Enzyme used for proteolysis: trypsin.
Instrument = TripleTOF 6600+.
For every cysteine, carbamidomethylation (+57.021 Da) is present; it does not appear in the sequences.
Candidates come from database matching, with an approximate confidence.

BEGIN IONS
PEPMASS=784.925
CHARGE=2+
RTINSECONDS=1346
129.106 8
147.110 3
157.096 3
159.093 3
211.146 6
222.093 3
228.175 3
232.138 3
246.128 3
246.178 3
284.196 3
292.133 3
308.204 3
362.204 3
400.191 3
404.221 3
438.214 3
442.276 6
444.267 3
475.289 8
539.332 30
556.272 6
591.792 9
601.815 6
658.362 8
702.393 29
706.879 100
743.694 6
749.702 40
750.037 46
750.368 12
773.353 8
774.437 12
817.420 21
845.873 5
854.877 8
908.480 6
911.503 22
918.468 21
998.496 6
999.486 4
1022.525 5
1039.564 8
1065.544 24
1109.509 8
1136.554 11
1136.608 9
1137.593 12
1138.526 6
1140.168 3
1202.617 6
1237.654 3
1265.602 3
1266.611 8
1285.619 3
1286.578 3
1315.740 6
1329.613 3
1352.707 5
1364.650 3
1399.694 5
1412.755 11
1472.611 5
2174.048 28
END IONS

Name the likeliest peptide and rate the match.
GVPLYQHLADISGAK, probability 0.99

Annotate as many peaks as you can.
147.110: y1, 157.096: b2, 362.204: y4, 475.289: y5, 601.815: y11²⁺, 658.362: b6, 706.879: y13²⁺, 774.437: y8, 911.503: y9, 1022.525: y10-NH3, 1039.564: y10, 1202.617: y11, 1412.755: y13